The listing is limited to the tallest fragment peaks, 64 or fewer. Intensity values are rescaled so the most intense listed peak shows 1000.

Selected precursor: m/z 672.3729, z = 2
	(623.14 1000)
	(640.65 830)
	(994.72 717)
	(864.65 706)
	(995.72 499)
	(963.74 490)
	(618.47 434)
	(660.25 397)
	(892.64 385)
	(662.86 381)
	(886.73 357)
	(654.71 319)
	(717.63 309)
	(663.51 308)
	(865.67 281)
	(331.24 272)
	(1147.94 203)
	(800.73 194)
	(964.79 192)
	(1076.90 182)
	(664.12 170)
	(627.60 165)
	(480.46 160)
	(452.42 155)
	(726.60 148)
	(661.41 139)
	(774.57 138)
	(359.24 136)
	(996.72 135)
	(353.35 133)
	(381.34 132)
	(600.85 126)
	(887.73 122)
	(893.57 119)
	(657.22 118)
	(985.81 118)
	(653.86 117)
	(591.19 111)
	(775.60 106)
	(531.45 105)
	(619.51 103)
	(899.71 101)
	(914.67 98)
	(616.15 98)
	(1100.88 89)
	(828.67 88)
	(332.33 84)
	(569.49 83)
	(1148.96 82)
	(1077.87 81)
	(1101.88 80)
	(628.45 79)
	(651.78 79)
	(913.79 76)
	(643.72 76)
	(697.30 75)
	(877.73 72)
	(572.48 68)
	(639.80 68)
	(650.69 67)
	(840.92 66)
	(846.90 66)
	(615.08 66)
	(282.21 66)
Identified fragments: 531.45 is y5, 618.47 is y6 +S, 717.63 is y7 +V, 864.65 is y8 +M(ox), 963.74 is y9 +V, 1076.90 is y10 +L, 1147.94 is y11 +A, 623.14 is y12²⁺ +P, 381.34 is b4, 480.46 is b5 +V, 627.60 is b6 +M(ox), 726.60 is b7 +V, 914.67 is b9 +ST, 985.81 is b10 +A, 663.51 is precursor-H2O²⁺, 619.51 is y6 M+1, 628.45 is b6 M+1, 865.67 is y8 M+1, 964.79 is y9 M+1, 1077.87 is y10 M+1, 1148.96 is y11 M+1
Putative peptide: VPALVM(ox)VSTASPR (secure)
Mods: oxidation on M6
Chemical formula: C58H102N16O18S
Calculated mass: 1342.7279 Da
Precursor mass error: +2.5 ppm
Intensity explained: 41%
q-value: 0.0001
Residues the ladder does not order: S11-R13

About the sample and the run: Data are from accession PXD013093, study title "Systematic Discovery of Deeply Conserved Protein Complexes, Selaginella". The sample was taken from Selaginella moellendorffii. Experimental condition: run type: fraction series; material: green tissue; extract: native protein extract, size exclusion chromatography; fraction: SEC fraction 20. The peptides come from proteins digested with trypsin. Source instrument: Orbitrap Fusion Lumos. Fragment m/z values are accurate only to about 0.5.